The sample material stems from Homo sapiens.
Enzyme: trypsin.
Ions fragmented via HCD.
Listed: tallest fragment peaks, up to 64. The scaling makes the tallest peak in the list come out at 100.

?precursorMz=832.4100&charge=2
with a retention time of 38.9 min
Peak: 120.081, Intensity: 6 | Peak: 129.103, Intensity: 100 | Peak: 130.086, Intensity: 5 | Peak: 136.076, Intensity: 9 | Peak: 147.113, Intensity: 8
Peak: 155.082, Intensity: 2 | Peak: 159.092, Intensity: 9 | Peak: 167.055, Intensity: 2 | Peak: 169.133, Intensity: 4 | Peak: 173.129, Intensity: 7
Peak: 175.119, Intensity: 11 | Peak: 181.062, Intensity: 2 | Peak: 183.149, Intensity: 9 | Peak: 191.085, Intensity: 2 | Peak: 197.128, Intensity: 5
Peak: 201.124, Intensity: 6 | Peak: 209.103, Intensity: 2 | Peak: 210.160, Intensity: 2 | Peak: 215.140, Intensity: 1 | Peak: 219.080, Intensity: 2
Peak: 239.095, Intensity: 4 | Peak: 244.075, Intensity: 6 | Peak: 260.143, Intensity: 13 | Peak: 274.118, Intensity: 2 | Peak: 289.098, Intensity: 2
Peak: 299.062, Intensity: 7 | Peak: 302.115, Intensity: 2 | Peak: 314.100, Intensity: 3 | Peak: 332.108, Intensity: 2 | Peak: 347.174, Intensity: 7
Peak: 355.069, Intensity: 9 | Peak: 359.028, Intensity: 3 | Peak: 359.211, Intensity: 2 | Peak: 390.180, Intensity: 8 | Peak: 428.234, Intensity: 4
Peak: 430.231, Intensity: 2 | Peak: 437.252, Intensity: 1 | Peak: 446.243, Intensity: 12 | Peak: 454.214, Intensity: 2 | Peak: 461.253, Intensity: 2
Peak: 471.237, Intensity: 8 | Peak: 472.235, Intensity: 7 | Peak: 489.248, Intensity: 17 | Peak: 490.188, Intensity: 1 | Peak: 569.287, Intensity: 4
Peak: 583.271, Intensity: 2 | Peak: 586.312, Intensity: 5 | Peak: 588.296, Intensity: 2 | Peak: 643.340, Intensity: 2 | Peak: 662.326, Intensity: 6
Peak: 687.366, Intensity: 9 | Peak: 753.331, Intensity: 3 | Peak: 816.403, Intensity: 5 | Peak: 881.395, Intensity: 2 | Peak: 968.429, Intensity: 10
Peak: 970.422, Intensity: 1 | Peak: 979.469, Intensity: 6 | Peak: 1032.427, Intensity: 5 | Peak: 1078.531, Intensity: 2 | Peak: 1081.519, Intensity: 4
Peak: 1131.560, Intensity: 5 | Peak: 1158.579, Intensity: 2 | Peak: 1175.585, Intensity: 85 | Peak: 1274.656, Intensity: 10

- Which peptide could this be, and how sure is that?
  (+43.01)-SMKVPVYETPAGWR
Probability: 90%

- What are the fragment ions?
  imm Y: 136.076
imm W: 159.092
internal-VP-CO: 169.133
y(1): 175.119
internal-VP: 197.128
b(2)-H2O: 244.075
internal-MK: 260.143
internal-MKV: 359.211
b(3): 390.180
a(4): 461.253
b(4)-H2O: 471.237
y(4)-NH3: 472.235
b(4): 489.248
y(5)-NH3: 569.287
b(5): 586.312
b(10)^2: 588.296
y(6): 687.366
y(7): 816.403
y(8): 979.469
b(9): 1078.531
y(10)-NH3: 1158.579
b(10): 1175.585
y(11): 1274.656

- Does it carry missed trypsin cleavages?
  Total missed: 1 (after K3).

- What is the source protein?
  Phosphoglucomutase-like protein 5 (PGM5, Q15124), residues 352 to 365.

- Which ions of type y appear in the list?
  y1, y6, y7, y8 and y11.